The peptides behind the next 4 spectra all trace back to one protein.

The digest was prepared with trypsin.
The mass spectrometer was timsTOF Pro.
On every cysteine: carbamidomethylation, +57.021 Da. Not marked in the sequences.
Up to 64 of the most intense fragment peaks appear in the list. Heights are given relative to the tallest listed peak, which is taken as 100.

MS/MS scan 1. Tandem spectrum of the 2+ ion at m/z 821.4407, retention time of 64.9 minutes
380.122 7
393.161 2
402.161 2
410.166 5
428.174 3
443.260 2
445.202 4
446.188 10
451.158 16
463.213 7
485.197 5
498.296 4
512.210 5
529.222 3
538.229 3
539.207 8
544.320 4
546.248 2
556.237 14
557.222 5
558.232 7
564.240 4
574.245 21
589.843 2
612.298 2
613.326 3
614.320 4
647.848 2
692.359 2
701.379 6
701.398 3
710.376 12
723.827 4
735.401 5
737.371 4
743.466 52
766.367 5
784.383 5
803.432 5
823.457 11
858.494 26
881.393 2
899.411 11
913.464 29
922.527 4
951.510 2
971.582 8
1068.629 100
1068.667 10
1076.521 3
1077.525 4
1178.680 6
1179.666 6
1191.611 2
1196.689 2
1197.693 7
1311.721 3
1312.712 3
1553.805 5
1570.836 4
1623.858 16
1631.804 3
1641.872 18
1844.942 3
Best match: ATGTDQPIDPSSLIVK - 0.99
Labelled peaks: int. GTDQ at 402.161; b5-H2O at 428.174; b5 at 446.188; int. PSSLI at 498.296; b6-H2O at 556.237; b6-NH3 at 557.222; b6 at 574.245; y11-H2O^2 at 589.843; y12-NH3^2 at 647.848; y14^2 at 735.401; y7 at 743.466; b8-H2O at 766.367; b8 at 784.383; y8 at 858.494; b9-H2O at 881.393; b9 at 899.411; y9 at 971.582; y10 at 1068.629; y11-H2O at 1178.680; y11-NH3 at 1179.666; y11 at 1196.689; y12 at 1311.721; y15-NH3 at 1553.805; y15 at 1570.836; p at 1641.872

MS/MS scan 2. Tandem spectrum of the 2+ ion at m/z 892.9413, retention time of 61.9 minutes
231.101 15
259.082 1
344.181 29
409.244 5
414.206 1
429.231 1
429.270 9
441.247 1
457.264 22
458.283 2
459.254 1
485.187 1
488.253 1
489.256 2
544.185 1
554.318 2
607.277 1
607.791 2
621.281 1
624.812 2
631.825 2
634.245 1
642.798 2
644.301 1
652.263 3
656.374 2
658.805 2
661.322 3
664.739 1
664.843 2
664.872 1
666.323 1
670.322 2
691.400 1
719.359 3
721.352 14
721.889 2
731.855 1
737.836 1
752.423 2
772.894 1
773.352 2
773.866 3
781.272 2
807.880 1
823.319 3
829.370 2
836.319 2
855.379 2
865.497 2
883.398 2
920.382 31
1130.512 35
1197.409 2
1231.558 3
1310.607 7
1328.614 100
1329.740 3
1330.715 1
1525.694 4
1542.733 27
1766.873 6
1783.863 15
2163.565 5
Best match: TELIPTPLPGNCDTEK - 0.99
Labelled peaks: b2 at 231.101; b3 at 344.181; int. IPTP at 409.244; a4 at 429.270; b4 at 457.264; int. PGNCD at 544.185; b5 at 554.318; y11-H2O^2 at 607.277; y5-H2O at 634.245; y5 at 652.263; y13^2 at 721.352; b7 at 752.423; y7 at 823.319; b8 at 865.497; y8 at 920.382; y10 at 1130.512; y11 at 1231.558; y12-H2O at 1310.607; y12 at 1328.614

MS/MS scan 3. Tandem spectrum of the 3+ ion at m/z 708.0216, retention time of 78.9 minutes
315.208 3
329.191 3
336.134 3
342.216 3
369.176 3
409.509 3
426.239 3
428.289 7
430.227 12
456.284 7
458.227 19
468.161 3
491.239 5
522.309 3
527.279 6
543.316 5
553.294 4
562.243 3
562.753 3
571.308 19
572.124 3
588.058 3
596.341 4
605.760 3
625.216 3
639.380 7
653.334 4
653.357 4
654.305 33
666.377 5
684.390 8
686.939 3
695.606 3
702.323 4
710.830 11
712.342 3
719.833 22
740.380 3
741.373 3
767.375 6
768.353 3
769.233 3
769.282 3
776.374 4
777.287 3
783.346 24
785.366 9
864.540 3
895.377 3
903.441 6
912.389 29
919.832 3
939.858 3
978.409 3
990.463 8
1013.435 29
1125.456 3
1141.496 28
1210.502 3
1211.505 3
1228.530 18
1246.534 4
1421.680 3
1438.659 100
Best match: DITGAIIPLSQTEEYCGVR - 0.99
Labelled peaks: b4-H2O at 369.176; a5 at 430.227; b5 at 458.227; y4 at 491.239; int. PLSQT at 527.279; a6 at 543.316; b6-H2O at 553.294; y9-H2O^2 at 562.243; b6 at 571.308; y10-H2O^2 at 605.760; y5 at 654.305; b7-H2O at 666.377; b7 at 684.390; y12-H2O^2 at 710.830; y12^2 at 719.833; y13-H2O^2 at 767.375; y13^2 at 776.374; y6 at 783.346; y7 at 912.389; y8 at 1013.435; y9 at 1141.496; y10-H2O at 1210.502; y10-NH3 at 1211.505; y10 at 1228.530; y12 at 1438.659

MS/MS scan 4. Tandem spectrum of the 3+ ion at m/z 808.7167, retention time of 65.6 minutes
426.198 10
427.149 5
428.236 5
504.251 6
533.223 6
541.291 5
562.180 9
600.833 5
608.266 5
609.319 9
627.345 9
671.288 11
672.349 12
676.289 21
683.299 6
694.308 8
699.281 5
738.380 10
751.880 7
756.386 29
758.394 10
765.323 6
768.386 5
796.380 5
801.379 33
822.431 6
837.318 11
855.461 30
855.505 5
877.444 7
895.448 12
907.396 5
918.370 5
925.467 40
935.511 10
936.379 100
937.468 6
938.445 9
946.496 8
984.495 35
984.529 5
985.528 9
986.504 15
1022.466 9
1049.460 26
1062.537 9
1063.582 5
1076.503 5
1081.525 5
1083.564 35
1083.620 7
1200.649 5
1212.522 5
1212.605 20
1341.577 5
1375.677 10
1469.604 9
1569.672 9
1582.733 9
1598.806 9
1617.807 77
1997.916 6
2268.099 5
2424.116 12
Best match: M(ox)KVEGDMEIYEVEVEELHTK - 0.98
Labelled peaks: y7^2 at 428.236; b4 at 504.251; y5 at 627.345; b11^2 at 671.288; b6 at 676.289; y6-H2O at 738.380; y6 at 756.386; y7 at 855.461; b8-H2O at 918.370; b8 at 936.379; y8 at 984.495; b9 at 1049.460; y9 at 1083.564; b10 at 1212.522; y10 at 1212.605; b11 at 1341.577; y11 at 1375.677; b13 at 1569.672; y13 at 1617.807; p at 2424.116

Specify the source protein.
Zona pellucida sperm-binding protein 4-like (LOC116065541, A0A8D0A457, Sander lucioperca).

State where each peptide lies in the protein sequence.
DITGAIIPLSQTEEYCGVR (57-75), TELIPTPLPGNCDTEK (133-148), ATGTDQPIDPSSLIVK (197-212), MKVEGDMEIYEVEVEELHTK (240-259).

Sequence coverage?
covered=71; length=549 residues; coverage=13%